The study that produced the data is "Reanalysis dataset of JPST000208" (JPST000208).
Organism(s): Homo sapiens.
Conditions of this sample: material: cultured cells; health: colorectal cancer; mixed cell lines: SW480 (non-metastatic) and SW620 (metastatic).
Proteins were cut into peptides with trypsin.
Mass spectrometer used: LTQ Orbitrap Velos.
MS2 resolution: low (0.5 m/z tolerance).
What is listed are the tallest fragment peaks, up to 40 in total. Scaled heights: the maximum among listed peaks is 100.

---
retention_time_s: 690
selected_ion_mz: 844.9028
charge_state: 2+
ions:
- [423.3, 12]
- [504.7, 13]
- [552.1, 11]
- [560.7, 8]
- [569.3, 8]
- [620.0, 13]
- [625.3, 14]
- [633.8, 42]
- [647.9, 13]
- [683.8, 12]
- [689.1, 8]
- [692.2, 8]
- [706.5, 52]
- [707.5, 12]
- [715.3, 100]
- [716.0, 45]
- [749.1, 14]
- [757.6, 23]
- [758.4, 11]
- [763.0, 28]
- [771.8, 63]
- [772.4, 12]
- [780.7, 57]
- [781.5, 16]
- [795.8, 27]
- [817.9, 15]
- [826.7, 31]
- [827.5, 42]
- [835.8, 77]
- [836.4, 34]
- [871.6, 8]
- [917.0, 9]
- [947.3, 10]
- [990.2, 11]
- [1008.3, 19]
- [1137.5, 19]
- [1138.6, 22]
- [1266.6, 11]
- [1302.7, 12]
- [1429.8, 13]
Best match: EEQAQREHEEYLK (prob. 99%)
Modified residues: none; Elemental formula: C71H109N21O27; Precursor mass error: +6.4 ppm; Share of listed intensity explained: 50%; Backbone bonds with an ion: 9 of 12; Source protein: DDRGK domain-containing protein 1 (DDRGK1, Q96HY6); Precursor neutral mass: 1687.791 Da
Fragment annotation: y3 = 423.3, b8++ = 504.7, y4 or y8++ = 552.1, b5-NH3 or b9++ = 569.3, b10++ = 633.8, b11++ = 715.3, b12++ = 771.8, y12++ = 780.7, prec-H2O++ = 835.8, b7 = 871.6, y7 = 947.3, b8 = 1008.3, b9 = 1137.5, b10 = 1266.6, y10 = 1302.7, b11 = 1429.8